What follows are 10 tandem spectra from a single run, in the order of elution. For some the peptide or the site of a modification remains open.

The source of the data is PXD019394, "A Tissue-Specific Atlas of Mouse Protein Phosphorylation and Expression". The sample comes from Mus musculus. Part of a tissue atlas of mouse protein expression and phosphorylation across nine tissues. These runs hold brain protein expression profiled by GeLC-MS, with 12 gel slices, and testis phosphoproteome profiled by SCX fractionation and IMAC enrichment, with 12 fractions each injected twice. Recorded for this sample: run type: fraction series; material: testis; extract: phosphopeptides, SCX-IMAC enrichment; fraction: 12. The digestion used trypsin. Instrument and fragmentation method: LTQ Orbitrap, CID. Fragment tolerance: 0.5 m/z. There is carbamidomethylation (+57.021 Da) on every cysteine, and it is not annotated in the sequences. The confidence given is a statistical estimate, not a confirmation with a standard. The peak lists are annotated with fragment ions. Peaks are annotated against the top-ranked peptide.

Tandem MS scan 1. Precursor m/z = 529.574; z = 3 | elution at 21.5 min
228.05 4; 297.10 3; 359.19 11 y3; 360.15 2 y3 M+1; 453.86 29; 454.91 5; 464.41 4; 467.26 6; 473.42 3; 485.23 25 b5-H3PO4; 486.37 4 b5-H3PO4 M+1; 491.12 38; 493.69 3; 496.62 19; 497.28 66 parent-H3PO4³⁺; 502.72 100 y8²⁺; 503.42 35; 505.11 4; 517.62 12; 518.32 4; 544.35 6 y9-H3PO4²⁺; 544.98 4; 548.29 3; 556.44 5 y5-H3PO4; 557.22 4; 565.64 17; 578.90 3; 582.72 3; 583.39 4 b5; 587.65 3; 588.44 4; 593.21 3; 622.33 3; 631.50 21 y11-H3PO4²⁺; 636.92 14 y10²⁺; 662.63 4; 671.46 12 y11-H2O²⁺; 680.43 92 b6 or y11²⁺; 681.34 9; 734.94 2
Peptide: VKSST(ph)PPRQS(ph)PSR - highly likely, 90%
Modifications: phosphorylation on T5 and phosphorylation on S10
Backbone bonds with an ion: 3 of 12
Precursor neutral mass: 1585.700 Da
Order not shown by the fragments: V1-S3, S4-T5, P6-S10, P11-R13

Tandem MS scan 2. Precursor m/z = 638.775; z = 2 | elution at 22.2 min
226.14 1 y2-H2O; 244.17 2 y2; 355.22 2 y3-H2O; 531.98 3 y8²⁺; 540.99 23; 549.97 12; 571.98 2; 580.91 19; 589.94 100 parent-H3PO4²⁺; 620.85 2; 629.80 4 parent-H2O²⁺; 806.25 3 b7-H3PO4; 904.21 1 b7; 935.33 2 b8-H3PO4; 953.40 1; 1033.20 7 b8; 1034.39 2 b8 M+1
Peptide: RGS(ph)RS(ph)SIEPK - less likely, 35% / RGS(ph)RSS(ph)IEPK - less likely, 30% / RGSRS(ph)S(ph)IEPK - less likely, 25%
Precursor neutral mass: 1275.535 Da

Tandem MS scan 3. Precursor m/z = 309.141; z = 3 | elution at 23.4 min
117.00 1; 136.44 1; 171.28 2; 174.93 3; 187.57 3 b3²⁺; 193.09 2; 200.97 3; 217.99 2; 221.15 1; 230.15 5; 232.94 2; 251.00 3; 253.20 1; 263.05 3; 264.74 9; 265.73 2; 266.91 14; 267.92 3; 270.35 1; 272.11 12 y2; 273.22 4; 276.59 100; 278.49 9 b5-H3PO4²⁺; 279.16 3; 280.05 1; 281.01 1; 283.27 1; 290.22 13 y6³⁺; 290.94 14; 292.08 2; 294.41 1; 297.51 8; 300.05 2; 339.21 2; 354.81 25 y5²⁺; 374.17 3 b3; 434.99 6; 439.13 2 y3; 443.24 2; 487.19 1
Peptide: GCRLS(ph)PR - almost certain, 99%
Modifications: phosphorylation on S5
Backbone bonds with an ion: 5 of 6
Precursor neutral mass: 924.401 Da
Order not shown by the fragments: P6-R7

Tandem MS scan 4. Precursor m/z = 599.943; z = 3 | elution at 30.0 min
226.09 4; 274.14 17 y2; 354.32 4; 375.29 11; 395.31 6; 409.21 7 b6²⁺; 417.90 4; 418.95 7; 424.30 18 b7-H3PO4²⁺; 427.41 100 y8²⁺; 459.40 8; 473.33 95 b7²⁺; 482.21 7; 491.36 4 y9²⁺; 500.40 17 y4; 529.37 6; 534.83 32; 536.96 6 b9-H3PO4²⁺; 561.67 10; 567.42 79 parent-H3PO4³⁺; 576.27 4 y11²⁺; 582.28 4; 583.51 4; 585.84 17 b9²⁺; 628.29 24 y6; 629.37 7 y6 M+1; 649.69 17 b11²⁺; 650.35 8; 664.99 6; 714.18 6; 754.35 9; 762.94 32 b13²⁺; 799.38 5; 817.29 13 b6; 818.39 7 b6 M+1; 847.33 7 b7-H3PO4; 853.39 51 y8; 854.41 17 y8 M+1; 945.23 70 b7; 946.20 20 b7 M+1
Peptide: RRS(ph)S(ph)GLQPQGAPEVR - highly likely, 90%
Modifications: phosphorylation on S3 and phosphorylation on S4
Backbone bonds with an ion: 6 of 14
Precursor neutral mass: 1796.807 Da
Order not shown by the fragments: R1-S4, G5-L6, P8-Q9, G10-A11, P12-E13, V14-R15

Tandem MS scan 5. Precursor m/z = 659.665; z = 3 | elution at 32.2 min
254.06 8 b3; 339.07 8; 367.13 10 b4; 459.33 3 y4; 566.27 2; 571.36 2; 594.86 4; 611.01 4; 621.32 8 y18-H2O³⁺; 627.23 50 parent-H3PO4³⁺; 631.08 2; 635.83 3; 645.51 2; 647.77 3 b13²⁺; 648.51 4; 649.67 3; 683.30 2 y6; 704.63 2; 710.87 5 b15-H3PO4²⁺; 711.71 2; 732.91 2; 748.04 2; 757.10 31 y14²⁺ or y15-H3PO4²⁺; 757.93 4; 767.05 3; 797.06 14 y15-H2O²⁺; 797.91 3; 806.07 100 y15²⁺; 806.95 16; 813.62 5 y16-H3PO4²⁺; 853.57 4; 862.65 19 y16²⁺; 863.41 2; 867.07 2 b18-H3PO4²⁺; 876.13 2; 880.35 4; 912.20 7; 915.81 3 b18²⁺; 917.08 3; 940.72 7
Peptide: PGVIPSESNGLSRGS(ph)PSKK - highly likely, 90%
Modifications: phosphorylation on S15
Backbone bonds with an ion: 5 of 18
Precursor neutral mass: 1975.973 Da
Order not shown by the fragments: P1-V3, P5-R13, G14-S15, P16-K18

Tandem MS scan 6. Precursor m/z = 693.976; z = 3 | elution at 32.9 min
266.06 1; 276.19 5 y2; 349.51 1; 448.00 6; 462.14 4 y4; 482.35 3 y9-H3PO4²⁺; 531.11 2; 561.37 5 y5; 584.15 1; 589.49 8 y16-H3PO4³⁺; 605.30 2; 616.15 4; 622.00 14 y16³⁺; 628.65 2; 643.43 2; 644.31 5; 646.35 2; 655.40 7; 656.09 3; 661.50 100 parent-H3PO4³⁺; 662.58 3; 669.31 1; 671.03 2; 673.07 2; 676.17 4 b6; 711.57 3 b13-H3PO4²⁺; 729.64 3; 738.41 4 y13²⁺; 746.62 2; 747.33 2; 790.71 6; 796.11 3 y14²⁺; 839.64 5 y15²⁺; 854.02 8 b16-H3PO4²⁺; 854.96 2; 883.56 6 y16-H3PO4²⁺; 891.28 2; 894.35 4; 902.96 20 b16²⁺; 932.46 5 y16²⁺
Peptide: SEWSDASQKS(ph)PVHVGETR - almost certain, 98%
Modifications: phosphorylation on S10
Backbone bonds with an ion: 8 of 17
Precursor neutral mass: 2078.906 Da
Order not shown by the fragments: S1-E2, S7-H13, G15-E16, T17-R18

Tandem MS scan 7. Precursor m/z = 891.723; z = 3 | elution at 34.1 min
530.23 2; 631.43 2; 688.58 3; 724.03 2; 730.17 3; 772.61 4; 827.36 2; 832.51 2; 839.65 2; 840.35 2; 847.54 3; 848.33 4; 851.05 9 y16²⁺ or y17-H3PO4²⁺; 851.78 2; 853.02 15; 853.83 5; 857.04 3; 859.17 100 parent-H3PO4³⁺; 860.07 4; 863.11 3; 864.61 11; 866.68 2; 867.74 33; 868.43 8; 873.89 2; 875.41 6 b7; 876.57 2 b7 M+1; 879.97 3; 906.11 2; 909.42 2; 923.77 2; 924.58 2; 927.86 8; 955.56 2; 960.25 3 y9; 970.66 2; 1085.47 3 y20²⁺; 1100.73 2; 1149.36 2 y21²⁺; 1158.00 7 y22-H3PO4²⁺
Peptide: FIDKDQQPS(ph)GSEGEDDDAEAALKK - about even, 50% / FIDKDQQPSGS(ph)EGEDDDAEAALKK - about even, 40%
Precursor neutral mass: 2672.147 Da

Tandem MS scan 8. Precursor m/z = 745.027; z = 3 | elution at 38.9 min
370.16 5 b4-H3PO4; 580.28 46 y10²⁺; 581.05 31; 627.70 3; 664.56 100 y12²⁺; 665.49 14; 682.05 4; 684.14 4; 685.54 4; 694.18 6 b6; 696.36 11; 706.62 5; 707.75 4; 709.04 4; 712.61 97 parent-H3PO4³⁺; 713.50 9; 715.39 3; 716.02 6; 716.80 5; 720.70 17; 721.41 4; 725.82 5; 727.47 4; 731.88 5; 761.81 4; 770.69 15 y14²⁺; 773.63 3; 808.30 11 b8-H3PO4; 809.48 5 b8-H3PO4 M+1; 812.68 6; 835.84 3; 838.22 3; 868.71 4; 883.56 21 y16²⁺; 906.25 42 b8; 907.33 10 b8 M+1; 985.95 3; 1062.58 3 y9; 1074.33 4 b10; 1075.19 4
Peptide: SGRS(ph)PEPDPAPPKETLTFAR - more likely than not, 75% / S(ph)GRSPEPDPAPPKETLTFAR - less likely, 10%
Precursor neutral mass: 2232.059 Da

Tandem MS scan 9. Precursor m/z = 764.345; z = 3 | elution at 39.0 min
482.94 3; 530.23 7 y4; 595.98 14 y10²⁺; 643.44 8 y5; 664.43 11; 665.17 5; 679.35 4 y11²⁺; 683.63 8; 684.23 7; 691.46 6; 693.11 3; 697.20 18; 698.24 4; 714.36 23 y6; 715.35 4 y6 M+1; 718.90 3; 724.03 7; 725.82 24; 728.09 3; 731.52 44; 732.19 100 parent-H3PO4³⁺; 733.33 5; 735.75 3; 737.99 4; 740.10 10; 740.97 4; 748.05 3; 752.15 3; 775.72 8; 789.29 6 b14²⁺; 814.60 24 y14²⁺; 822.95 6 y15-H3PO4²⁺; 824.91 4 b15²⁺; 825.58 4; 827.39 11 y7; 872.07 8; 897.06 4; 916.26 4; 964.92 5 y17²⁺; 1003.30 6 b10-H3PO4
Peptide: SDCSVDGGRS(ph)PEHIAILQNR - highly likely, 90%
Modifications: phosphorylation on S10
Backbone bonds with an ion: 8 of 19
Precursor neutral mass: 2290.013 Da
Order not shown by the fragments: S1-C3, S4-D6, G7-R9, P11-H13, L17-R20

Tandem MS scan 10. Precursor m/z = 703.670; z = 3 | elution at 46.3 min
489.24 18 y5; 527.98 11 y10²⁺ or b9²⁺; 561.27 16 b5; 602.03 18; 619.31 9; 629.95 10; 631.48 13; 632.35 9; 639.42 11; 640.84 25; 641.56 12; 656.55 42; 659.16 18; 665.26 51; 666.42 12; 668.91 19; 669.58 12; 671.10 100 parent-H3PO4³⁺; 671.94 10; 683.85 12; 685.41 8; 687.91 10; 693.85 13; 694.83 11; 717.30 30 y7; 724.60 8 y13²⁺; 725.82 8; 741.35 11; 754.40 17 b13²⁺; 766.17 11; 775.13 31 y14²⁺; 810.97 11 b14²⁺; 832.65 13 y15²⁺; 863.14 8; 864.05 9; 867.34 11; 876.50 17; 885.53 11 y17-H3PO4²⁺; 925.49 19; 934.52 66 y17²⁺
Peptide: LKGFDTS(ph)PEHSLDLGISGR - highly likely, 85% / LKGFDT(ph)SPEHSLDLGISGR - less likely, 5%
Modifications: phosphorylation on S7
Backbone bonds with an ion: 7 of 18
Precursor neutral mass: 2107.988 Da
Order not shown by the fragments: L1-K2, G3-F4, S7-L12, G15-R19